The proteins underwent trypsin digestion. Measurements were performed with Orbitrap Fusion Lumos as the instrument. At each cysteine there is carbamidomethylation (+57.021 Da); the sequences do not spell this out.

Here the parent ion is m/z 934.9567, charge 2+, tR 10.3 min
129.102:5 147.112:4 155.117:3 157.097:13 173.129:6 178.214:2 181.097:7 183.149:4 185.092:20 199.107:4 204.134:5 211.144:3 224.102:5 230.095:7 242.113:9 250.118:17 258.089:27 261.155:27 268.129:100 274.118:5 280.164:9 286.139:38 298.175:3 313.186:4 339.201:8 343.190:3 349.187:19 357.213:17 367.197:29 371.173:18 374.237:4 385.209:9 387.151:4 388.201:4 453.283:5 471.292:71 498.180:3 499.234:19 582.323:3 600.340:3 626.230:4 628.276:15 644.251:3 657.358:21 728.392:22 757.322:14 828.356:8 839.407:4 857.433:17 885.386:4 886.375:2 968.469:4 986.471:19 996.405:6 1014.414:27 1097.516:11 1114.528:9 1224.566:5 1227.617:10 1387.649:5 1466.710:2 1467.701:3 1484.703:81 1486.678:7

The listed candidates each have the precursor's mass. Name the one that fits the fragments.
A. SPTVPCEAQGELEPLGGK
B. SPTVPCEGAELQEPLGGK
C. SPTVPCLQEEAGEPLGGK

Option C. b and y ions matched: 12 for A, 14 for B and 17 for C.

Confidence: 0.99
Identified fragments: {"y1-H2O": 129.102, "y1": 147.112, "a2": 157.097, "int(PT-H2O)": 181.097, "int(PL-CO)": 183.149, "b2": 185.092, "int(PT)": 199.107, "y2": 204.134, "int(PL)": 211.144, "int(PC-CO)": 230.095, "int(PC)": 258.089, "y3": 261.155, "b3-H2O": 268.129, "int(PTV-H2O)": 280.164, "b3": 286.139, "int(PTV)": 298.175, "y4-NH3": 357.213, "b4-H2O": 367.197, "int(PCL)": 371.173, "y4": 374.237, "b4": 385.209, "int(QEE)": 387.151, "y5": 471.292, "int(PCLQ)": 499.234, "y6-H2O": 582.323, "y6": 600.340, "int(PCLQE)": 628.276, "y7": 657.358, "y8": 728.392, "int(PCLQEE)": 757.322, "y9": 857.433, "y10-H2O": 968.469, "y10": 986.471, "y11-NH3": 1097.516, "y11": 1114.528, "y12": 1227.617, "y13": 1387.649, "y14": 1484.703}